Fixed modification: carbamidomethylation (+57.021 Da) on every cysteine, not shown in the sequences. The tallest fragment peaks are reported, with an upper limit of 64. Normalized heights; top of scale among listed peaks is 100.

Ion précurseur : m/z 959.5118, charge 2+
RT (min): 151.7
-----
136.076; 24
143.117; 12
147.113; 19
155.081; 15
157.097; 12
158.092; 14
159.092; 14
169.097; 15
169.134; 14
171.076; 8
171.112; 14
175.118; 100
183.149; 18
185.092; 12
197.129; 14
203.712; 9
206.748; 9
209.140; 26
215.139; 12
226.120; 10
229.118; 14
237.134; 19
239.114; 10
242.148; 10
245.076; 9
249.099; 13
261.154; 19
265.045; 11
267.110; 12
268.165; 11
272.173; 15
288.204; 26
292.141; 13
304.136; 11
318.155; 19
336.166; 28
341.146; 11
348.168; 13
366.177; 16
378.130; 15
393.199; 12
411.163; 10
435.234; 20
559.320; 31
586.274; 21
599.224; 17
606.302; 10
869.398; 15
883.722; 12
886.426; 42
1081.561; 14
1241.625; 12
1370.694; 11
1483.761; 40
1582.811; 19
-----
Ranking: {"PTHVLELELPGGEEELR": 0.90}
Modifications: none
Molecular formula: C84H136N22O29
Precursor mass error: +12.9 ppm
Share of listed intensity explained: 37%
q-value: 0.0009
Species: Chlamydomonas reinhardtii
Precursor neutral mass: 1917.009 Da
Cleavage: one end was not made by the enzyme
Matched peaks:
- y1-NH3, 158.092
- a2, 171.112
- y1, 175.118
- internal LPG, 268.165
- y2, 288.204
- b3-H2O, 318.155
- b3, 336.166
- internal PGGE, 341.146
- b4, 435.234
- y8-NH3, 869.398
- y8, 886.426
- y11, 1241.625
- y13, 1483.761

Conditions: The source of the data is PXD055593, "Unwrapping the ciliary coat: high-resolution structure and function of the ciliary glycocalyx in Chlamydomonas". Species sampled: Chlamydomonas reinhardtii. The sample: strain: M32; genotype: wild type; material: isolated cilia. Proteins were subjected to digestion with trypsin. Fragmentation by HCD; spectra measured on Q Exactive HF.